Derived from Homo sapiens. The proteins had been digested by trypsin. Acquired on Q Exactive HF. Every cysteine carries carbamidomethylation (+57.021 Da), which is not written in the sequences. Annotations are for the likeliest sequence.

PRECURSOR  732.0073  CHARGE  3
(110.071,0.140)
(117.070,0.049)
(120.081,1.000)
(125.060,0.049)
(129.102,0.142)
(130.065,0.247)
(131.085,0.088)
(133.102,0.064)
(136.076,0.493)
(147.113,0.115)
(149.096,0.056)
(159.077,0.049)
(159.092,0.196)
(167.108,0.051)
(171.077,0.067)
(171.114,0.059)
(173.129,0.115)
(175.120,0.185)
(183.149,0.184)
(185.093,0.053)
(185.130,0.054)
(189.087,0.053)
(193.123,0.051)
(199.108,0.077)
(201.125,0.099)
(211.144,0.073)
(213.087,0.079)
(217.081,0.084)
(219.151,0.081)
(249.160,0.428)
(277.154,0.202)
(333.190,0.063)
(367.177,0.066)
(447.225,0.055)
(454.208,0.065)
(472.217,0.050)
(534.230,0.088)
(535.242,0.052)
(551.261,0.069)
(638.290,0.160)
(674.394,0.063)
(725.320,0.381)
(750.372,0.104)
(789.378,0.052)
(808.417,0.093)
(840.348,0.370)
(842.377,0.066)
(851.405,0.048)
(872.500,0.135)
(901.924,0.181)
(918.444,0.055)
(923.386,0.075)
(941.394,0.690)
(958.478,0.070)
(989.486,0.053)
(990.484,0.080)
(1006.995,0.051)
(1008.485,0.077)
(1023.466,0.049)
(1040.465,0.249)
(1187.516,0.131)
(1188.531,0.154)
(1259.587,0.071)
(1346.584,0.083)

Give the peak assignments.
120.081 = immonium F, 941.394 = y8, 136.076 = immonium Y, 249.160 = a2, 725.320 = y6, 840.348 = y7, 1040.465 = y9, 277.154 = b2, 159.092 = immonium W, 175.120 = y1, 638.290 = y5, 173.129 = VT-CO internal, 201.125 = VT internal, 534.230 = y4-NH3, 217.081 = TD internal, 199.108 = PT internal, 923.386 = y8-H2O, 551.261 = y4, 171.077 = TS-H2O internal, 333.190 = y3, 171.114 = PT-CO internal, 447.225 = b4-H2O, 918.444 = b8-H2O, 185.093 = SP internal, 189.087 = TS internal, 989.486 = b9-H2O, 472.217 = SPTW internal, 159.077 = SA internal

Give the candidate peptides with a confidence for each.
IYTSPTWSAFVTDSSW[Dioxidation]SAR
Estimated probability: 0.90

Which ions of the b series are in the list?
b2.

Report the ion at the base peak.
The ion observed at m/z 120.081 is immonium F. It represents the immonium ion of phenylalanine.